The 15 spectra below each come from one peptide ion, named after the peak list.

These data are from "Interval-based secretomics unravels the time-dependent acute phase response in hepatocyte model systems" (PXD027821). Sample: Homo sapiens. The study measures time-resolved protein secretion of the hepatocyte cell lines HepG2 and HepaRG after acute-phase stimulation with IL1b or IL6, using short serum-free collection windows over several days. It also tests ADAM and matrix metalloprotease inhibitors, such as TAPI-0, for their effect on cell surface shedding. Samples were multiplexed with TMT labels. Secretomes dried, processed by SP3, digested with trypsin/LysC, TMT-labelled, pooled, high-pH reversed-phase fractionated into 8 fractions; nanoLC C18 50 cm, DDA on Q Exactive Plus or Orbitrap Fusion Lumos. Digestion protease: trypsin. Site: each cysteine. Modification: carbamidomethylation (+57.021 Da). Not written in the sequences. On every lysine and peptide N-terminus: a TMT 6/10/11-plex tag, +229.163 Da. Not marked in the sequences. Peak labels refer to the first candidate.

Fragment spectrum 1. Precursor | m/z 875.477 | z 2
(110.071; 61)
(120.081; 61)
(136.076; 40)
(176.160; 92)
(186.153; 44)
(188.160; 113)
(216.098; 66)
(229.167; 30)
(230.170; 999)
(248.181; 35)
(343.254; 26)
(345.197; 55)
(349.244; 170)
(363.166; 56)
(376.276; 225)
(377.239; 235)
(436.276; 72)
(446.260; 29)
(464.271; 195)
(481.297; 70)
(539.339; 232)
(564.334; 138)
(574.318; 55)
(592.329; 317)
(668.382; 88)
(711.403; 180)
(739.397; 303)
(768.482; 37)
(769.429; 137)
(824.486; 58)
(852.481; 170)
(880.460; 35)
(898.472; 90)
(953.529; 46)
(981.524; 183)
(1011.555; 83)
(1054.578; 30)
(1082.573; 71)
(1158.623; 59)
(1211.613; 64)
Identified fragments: 376.276 -> y1; 539.339 -> y2; 668.382 -> y3; 769.429 -> y4; 898.472 -> y5; 1011.555 -> y6; 1158.623 -> y7; 377.239 -> b1; 464.271 -> b2; 592.329 -> b3; 739.397 -> b4; 852.481 -> b5; 981.524 -> b6; 1082.573 -> b7; 1211.613 -> b8; 880.460 -> y5-18; 446.260 -> b2-18; 574.318 -> b3-18; 349.244 -> a1; 436.276 -> a2; 564.334 -> a3; 711.403 -> a4; 824.486 -> a5; 953.529 -> a6; 1054.578 -> a7; 216.098 -> internal SQ; 363.166 -> internal SQF; 120.081 -> Imm-F; 136.076 -> Imm-Y; 230.170 -> whole tag
Leading candidate: FSQFLETEYK (99%)
Modified residues: only the fixed ones; Molecular formula: C77[13C]8H126N14[15N]2O23; Backbone bonds with an ion: 9 of 9; Order taken from the database: none

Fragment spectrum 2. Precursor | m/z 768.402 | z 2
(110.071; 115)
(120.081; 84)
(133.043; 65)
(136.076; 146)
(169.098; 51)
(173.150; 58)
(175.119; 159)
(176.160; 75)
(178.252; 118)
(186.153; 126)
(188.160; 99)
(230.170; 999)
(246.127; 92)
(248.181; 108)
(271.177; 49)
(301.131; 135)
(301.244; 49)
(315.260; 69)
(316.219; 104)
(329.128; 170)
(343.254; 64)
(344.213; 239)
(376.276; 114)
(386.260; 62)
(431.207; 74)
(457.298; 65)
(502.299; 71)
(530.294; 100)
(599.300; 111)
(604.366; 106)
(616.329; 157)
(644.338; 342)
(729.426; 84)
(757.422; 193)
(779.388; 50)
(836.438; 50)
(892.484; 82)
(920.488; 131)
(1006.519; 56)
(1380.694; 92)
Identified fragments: 175.119 -> y1; 616.329 -> y5; 779.388 -> y6; 892.484 -> y7; 1006.519 -> y8; 344.213 -> b1; 530.294 -> b2; 644.338 -> b3; 757.422 -> b4; 920.488 -> b5; 271.177 -> y2-17; 431.207 -> y3-17; 599.300 -> y5-17; 316.219 -> a1; 502.299 -> a2; 729.426 -> a4; 169.098 -> internal PA; 301.131 -> internal WN; 329.128 -> internal PAC; 133.043 -> Imm-C(cam); 136.076 -> Imm-Y; 230.170 -> whole tag
Leading candidate: NWNLYPACLR (99%)
Modified residues: only the fixed ones; Molecular formula: C67[13C]4H107N18[15N]O17S; Backbone bonds with an ion: 6 of 9; Order taken from the database: P6-L9

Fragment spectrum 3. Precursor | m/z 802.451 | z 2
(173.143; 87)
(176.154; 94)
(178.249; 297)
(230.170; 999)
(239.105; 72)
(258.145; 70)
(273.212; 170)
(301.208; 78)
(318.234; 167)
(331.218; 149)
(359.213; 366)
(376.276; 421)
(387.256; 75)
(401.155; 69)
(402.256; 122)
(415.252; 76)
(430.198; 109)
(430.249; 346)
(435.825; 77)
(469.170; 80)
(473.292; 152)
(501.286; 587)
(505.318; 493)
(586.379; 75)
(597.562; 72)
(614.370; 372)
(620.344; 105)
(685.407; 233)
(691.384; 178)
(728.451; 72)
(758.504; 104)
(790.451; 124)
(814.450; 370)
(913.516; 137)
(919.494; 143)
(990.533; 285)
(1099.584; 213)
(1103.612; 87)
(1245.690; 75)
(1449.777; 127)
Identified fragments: 376.276 -> y1; 505.318 -> y2; 620.344 -> y3; 691.384 -> y4; 790.451 -> y5; 919.494 -> y6; 990.533 -> y7; 1103.612 -> y8; 1245.690 -> y10; 359.213 -> b1; 430.249 -> b2; 501.286 -> b3; 614.370 -> b4; 685.407 -> b5; 814.450 -> b6; 913.516 -> b7; 1099.584 -> b9; 331.218 -> a1; 402.256 -> a2; 473.292 -> a3; 586.379 -> a4; 230.170 -> whole tag
Leading candidate: EAALAEVADEK (99%)
Modified residues: only the fixed ones; Molecular formula: C64[13C]8H120N14[15N]2O24; Backbone bonds with an ion: 10 of 10; Order taken from the database: none

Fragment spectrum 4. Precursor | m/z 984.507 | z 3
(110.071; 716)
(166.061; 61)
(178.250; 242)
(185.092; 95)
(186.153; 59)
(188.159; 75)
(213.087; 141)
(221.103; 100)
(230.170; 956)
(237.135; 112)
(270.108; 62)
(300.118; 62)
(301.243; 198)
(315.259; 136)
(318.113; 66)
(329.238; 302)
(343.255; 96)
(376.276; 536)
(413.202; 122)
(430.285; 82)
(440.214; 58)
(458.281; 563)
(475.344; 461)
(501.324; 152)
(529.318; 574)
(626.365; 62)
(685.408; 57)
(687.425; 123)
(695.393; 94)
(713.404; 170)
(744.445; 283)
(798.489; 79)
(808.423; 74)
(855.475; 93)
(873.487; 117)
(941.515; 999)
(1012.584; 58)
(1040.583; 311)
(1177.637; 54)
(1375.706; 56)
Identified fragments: 376.276 -> y1; 475.344 -> y2; 687.425 -> y4; 744.445 -> y5; 873.487 -> y6; 329.238 -> b1; 458.281 -> b2; 529.318 -> b3; 626.365 -> b4; 713.404 -> b5; 941.515 -> b7; 1040.583 -> b8; 1177.637 -> b9; 855.475 -> y6-18; 695.393 -> b5-18; 1375.706 -> b11-64; 301.243 -> a1; 430.285 -> a2; 501.324 -> a3; 685.408 -> a5; 1012.584 -> a8; 185.092 -> internal PS; 213.087 -> internal PD; 237.135 -> internal VH; 270.108 -> internal GPD; 300.118 -> internal DSP; 413.202 -> internal PSLD; 440.214 -> internal PDIN; 110.071 -> Imm-H; 230.170 -> whole tag
Leading candidate: VEAPSLDVHM[Oxidation]DSPDINIEGPDVK (99%)
Modified residues: oxidation on M10; Molecular formula: C122[13C]8H209N29[15N]2O44S; Backbone bonds with an ion: 13 of 22; Order taken from the database: L6-D7, M10-I17, P20-D21

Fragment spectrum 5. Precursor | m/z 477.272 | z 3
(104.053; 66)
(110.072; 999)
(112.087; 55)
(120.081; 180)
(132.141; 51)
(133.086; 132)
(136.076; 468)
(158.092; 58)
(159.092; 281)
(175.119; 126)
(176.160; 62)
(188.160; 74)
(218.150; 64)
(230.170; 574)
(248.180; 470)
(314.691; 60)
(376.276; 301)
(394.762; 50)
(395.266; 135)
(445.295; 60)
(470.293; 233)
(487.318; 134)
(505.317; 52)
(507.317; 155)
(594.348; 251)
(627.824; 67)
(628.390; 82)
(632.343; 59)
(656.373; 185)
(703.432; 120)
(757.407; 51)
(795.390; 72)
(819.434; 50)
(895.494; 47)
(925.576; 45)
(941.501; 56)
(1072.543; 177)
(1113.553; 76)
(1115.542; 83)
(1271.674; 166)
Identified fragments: 376.276 -> y1; 507.317 -> y2; 594.348 -> y3; 757.407 -> y4; 487.318 -> b2; 470.293 -> b2-17; 656.373 -> b3-17; 819.434 -> b4-17; 104.053 -> Imm-M; 112.087 -> Imm-R-17; 136.076 -> Imm-Y; 159.092 -> Imm-W; 230.170 -> whole tag
Leading candidate: TRWYSMK (99%)
Modified residues: only the fixed ones; Molecular formula: C60[13C]8H106N14[15N]2O15S; Backbone bonds with an ion: 5 of 6; Order taken from the database: T1-R2

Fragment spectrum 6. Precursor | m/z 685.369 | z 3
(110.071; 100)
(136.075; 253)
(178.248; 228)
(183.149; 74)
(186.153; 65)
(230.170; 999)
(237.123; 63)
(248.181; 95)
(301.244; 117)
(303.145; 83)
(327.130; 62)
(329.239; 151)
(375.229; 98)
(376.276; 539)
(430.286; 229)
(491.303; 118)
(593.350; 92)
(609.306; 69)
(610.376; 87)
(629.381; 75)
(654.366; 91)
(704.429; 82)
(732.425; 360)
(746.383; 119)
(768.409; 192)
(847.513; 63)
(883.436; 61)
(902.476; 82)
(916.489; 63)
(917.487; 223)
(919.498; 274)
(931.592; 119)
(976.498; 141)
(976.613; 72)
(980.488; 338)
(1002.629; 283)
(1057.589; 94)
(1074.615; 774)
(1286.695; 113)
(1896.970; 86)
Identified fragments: 376.276 -> y1; 491.303 -> y2; 654.366 -> y3; 768.409 -> y4; 883.436 -> y5; 980.488 -> y6; 329.239 -> b1; 430.286 -> b2; 593.350 -> b3; 375.229 -> b4^2; 1074.615 -> b7; 1286.695 -> b9; 732.425 -> b4-17; 1057.589 -> b7-17; 301.244 -> a1; 327.130 -> internal PDN; 136.075 -> Imm-Y; 230.170 -> whole tag
Leading candidate: VTYRPLDPDNYDK (99%)
Modified residues: only the fixed ones; Molecular formula: C87[13C]8H146N20[15N]2O28; Backbone bonds with an ion: 10 of 12; Order taken from the database: P5-D7

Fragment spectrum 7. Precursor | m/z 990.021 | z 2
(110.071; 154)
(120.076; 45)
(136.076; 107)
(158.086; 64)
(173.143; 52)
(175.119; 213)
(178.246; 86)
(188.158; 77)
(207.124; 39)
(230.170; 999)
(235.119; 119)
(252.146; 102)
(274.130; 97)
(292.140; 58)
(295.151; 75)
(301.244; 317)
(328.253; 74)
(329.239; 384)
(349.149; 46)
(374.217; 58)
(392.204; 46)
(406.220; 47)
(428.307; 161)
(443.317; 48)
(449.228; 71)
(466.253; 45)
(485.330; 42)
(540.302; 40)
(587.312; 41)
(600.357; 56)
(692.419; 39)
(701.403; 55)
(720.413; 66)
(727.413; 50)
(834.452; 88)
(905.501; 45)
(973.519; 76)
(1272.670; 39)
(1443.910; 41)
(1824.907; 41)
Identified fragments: 175.119 -> y1; 466.253 -> y4; 329.239 -> b1; 428.307 -> b2; 720.413 -> b4; 834.452 -> b5; 905.501 -> b6; 295.151 -> y2-17; 392.204 -> y3-17; 449.228 -> y4-17; 301.244 -> a1; 692.419 -> a4; 207.124 -> internal PH-28; 235.119 -> internal PH; 292.140 -> internal GPH; 349.149 -> internal NAY; 110.071 -> Imm-H; 136.076 -> Imm-Y; 230.170 -> whole tag
Leading candidate: VVYENAYGQFIGPHR (99%)
Modified residues: only the fixed ones; Molecular formula: C89[13C]4H136N23[15N]O24; Backbone bonds with an ion: 7 of 14; Order taken from the database: Y3-E4, Y7-I11, G12-H14

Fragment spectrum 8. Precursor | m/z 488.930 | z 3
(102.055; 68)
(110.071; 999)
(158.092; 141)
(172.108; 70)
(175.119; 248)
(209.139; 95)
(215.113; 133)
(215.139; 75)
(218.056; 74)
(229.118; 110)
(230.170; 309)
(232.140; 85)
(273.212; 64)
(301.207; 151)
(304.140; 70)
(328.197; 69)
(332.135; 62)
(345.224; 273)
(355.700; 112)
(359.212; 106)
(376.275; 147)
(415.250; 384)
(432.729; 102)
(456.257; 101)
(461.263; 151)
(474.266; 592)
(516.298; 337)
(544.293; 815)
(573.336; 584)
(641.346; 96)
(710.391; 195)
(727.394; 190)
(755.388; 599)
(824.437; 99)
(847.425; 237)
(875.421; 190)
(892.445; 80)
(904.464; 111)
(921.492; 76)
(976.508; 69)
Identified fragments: 175.119 -> y1; 232.140 -> y2; 345.224 -> y3; 474.266 -> y4; 573.336 -> y5; 710.391 -> y6; 355.700 -> y6^2; 824.437 -> y7; 921.492 -> y8; 301.207 -> b1; 415.250 -> b2; 544.293 -> b3; 641.346 -> b4; 755.388 -> b5; 892.445 -> b6; 158.092 -> y1-17; 215.113 -> y2-17; 328.197 -> y3-17; 456.257 -> y4-18; 904.464 -> y8-17; 875.421 -> b6-17; 273.212 -> a1; 516.298 -> a3; 727.394 -> a5; 229.118 -> internal VE; 102.055 -> Imm-E; 110.071 -> Imm-H; 230.170 -> whole tag
Leading candidate: ANEPNHVELGR (99%)
Modified residues: only the fixed ones; Molecular formula: C59[13C]4H102N19[15N]O20; Backbone bonds with an ion: 10 of 10; Order taken from the database: none

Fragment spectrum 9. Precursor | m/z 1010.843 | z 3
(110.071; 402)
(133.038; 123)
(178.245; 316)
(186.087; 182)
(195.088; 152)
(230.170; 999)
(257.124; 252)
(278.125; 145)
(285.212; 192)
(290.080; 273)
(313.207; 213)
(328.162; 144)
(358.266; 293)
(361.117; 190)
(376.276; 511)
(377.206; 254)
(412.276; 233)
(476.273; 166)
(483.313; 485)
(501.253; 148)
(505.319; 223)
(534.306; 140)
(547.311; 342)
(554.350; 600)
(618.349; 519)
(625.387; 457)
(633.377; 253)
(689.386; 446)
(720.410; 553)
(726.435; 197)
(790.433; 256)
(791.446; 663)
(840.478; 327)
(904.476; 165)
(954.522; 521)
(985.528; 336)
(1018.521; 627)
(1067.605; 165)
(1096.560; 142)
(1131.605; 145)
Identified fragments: 376.276 -> y1; 505.319 -> y2; 633.377 -> y3; 720.410 -> y4; 791.446 -> y5; 985.528 -> y7; 377.206 -> b1; 476.273 -> b2; 547.311 -> b3; 618.349 -> b4; 689.386 -> b5; 790.433 -> b6; 904.476 -> b7; 1018.521 -> b8; 1131.605 -> b9; 358.266 -> y1-18; 1096.560 -> y8-17; 412.276 -> b2-64; 483.313 -> b3-64; 554.350 -> b4-64; 625.387 -> b5-64; 726.435 -> b6-64; 840.478 -> b7-64; 954.522 -> b8-64; 1067.605 -> b9-64; 186.087 -> internal AN; 195.088 -> internal GH; 257.124 -> internal AAN; 290.080 -> internal CE; 328.162 -> internal AANA; 361.117 -> internal CEA; 110.071 -> Imm-H; 230.170 -> whole tag
Leading candidate: M[Oxidation]VAAATNNLCEAANAAVQGHASQEK (99%)
Modified residues: oxidation on M1; Molecular formula: C119[13C]8H210N36[15N]2O43S2; Backbone bonds with an ion: 15 of 24; Order taken from the database: C10-Q18, G19-H20

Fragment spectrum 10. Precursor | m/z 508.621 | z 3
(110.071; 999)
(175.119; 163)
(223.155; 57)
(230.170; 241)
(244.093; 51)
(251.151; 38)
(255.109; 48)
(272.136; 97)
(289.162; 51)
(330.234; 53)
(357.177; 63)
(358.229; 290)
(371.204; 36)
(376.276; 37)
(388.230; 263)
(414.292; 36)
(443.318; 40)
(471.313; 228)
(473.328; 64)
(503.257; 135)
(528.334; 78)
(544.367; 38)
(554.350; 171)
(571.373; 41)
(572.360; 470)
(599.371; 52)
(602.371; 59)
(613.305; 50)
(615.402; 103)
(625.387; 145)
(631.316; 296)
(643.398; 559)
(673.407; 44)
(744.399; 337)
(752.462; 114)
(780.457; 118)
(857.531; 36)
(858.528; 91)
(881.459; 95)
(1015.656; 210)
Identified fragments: 175.119 -> y1; 289.162 -> y2; 388.230 -> y3; 503.257 -> y4; 631.316 -> y5; 744.399 -> y6; 881.459 -> y7; 358.229 -> b1; 471.313 -> b2; 572.360 -> b3; 643.398 -> b4; 780.457 -> b5; 272.136 -> y2-17; 371.204 -> y3-17; 613.305 -> y5-18; 554.350 -> b3-18; 625.387 -> b4-18; 330.234 -> a1; 443.318 -> a2; 544.367 -> a3; 615.402 -> a4; 752.462 -> a5; 223.155 -> internal HL-28; 244.093 -> internal QD; 251.151 -> internal HL; 357.177 -> internal LQD; 110.071 -> Imm-H; 230.170 -> whole tag
Leading candidate: QLTAHLQDVNR (99%)
Modified residues: only the fixed ones; Molecular formula: C62[13C]4H111N20[15N]O20; Backbone bonds with an ion: 10 of 10; Order taken from the database: none

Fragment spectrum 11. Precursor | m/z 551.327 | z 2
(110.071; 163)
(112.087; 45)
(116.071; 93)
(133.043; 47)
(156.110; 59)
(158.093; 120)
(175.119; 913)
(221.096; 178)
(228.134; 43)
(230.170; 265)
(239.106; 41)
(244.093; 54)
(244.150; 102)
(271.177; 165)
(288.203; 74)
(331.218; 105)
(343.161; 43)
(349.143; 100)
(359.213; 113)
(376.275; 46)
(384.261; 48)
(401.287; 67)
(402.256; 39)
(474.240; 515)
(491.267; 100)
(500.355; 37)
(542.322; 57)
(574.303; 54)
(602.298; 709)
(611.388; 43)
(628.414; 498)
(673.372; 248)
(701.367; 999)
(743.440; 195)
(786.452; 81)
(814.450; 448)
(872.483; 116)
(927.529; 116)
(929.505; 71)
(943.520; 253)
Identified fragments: 175.119 -> y1; 288.203 -> y2; 401.287 -> y3; 500.355 -> y4; 628.414 -> y5; 743.440 -> y6; 359.213 -> b1; 474.240 -> b2; 602.298 -> b3; 701.367 -> b4; 814.450 -> b5; 927.529 -> b6; 158.093 -> y1-17; 271.177 -> y2-17; 384.261 -> y3-17; 611.388 -> y5-17; 331.218 -> a1; 574.303 -> a3; 673.372 -> a4; 786.452 -> a5; 542.322 -> prec-18^2; 228.134 -> internal QV; 244.093 -> internal DQ; 343.161 -> internal DQV; 112.087 -> Imm-R-17; 230.170 -> whole tag
Leading candidate: EDQVILR (99%)
Modified residues: only the fixed ones; Molecular formula: C45[13C]4H85N12[15N]O15; Backbone bonds with an ion: 6 of 6; Order taken from the database: none

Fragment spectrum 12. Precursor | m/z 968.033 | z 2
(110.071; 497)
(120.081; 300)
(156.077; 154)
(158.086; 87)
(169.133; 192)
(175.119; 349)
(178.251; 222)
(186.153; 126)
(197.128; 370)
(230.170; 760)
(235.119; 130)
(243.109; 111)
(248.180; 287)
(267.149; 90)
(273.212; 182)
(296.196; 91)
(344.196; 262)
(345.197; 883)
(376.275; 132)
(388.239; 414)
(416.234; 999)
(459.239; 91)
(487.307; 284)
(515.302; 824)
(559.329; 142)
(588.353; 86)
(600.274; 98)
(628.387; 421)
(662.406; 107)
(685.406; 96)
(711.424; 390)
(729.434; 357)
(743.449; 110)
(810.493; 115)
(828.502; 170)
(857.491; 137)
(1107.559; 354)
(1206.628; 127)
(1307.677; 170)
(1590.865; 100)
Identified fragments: 175.119 -> y1; 1107.559 -> y9; 1206.628 -> y10; 1307.677 -> y11; 1590.865 -> y14; 345.197 -> b1; 416.234 -> b2; 515.302 -> b3; 628.387 -> b4; 729.434 -> b5; 828.502 -> b6; 600.274 -> y5-17; 711.424 -> b5-18; 810.493 -> b6-18; 388.239 -> a2; 487.307 -> a3; 169.133 -> internal VP-28; 197.128 -> internal VP; 243.109 -> internal NQ; 296.196 -> internal VPV; 344.196 -> internal PVF; 120.081 -> Imm-F; 230.170 -> whole tag
Leading candidate: DAVITVPVFFNQAER (99%)
Modified residues: only the fixed ones; Molecular formula: C86[13C]4H140N21[15N]O25; Backbone bonds with an ion: 7 of 14; Order taken from the database: P7-E14

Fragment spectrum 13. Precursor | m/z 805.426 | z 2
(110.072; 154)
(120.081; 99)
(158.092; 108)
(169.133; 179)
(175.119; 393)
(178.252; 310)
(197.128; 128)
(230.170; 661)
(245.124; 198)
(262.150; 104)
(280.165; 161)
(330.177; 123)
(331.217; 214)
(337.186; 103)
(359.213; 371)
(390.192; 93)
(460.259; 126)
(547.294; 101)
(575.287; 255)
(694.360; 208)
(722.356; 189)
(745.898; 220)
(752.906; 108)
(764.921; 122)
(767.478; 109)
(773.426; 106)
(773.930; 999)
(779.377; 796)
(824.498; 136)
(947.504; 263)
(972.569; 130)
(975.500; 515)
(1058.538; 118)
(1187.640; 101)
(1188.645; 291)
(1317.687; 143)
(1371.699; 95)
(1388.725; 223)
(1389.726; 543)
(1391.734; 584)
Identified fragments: 175.119 -> y1; 262.150 -> y2; 359.213 -> b1; 575.287 -> b3; 722.356 -> b4; 779.377 -> b5; 975.500 -> b7; 158.092 -> y1-17; 245.124 -> y2-17; 767.478 -> y7-64; 824.498 -> y8-64; 1187.640 -> y11-64; 1058.538 -> b8-64; 331.217 -> a1; 460.259 -> a2; 547.294 -> a3; 694.360 -> a4; 947.504 -> a7; 773.426 -> prec-64^2; 120.081 -> Imm-F; 230.170 -> whole tag
Leading candidate: EESFGPVM[Oxidation]IISR (99%)
Modified residues: oxidation on M8; Molecular formula: C68[13C]4H117N16[15N]O22S; Backbone bonds with an ion: 7 of 11; Order taken from the database: E2-S3, P6-V7, M8-I10

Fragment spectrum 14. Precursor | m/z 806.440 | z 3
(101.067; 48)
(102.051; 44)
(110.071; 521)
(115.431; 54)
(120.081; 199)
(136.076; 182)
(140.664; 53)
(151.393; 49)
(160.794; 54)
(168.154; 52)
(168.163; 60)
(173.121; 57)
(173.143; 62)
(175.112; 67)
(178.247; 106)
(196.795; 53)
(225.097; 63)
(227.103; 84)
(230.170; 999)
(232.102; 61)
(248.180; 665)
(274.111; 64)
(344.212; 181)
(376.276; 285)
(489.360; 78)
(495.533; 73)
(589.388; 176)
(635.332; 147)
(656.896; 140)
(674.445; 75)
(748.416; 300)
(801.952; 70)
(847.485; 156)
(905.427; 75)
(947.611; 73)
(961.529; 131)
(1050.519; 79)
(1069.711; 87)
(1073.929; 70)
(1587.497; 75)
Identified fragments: 376.276 -> y1; 589.388 -> y3; 344.212 -> b1; 635.332 -> b4; 748.416 -> b5; 847.485 -> b6; 961.529 -> b7; 110.071 -> Imm-H; 120.081 -> Imm-F; 136.076 -> Imm-Y; 230.170 -> whole tag
Leading candidate: NGFSLVNQIYYYHNVK (90%)
Modified residues: only the fixed ones; Molecular formula: C108[13C]8H171N25[15N]2O29; Backbone bonds with an ion: 7 of 15; Order taken from the database: G2-S4, Q8-H13, N14-V15

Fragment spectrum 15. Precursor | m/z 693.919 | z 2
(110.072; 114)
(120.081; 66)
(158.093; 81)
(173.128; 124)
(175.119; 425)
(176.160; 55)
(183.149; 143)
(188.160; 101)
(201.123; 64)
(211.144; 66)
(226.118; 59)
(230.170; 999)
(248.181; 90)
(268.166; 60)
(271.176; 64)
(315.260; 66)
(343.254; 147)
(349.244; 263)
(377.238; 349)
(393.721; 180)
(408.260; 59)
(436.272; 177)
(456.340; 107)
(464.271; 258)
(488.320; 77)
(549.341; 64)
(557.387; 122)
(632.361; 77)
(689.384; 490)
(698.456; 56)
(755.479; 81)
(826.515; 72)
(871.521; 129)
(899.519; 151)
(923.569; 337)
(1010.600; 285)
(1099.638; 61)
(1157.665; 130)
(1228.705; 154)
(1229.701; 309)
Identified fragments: 175.119 -> y1; 488.320 -> y4; 698.456 -> y6; 755.479 -> y7; 826.515 -> y8; 923.569 -> y9; 1010.600 -> y10; 377.238 -> b1; 464.271 -> b2; 632.361 -> b4; 689.384 -> b5; 899.519 -> b7; 1099.638 -> b9; 158.093 -> y1-17; 271.176 -> y2-17; 349.244 -> a1; 436.272 -> a2; 871.521 -> a7; 173.128 -> internal LS-28; 183.149 -> internal PI-28; 201.123 -> internal LS; 211.144 -> internal PI; 226.118 -> internal PAG; 268.166 -> internal GPI; 549.341 -> internal PAGPIL; 120.081 -> Imm-F; 230.170 -> whole tag
Leading candidate: FSPAGPILSIR (99%)
Modified residues: only the fixed ones; Molecular formula: C62[13C]4H108N15[15N]O16; Backbone bonds with an ion: 8 of 10; Order taken from the database: P6-I7, L8-S9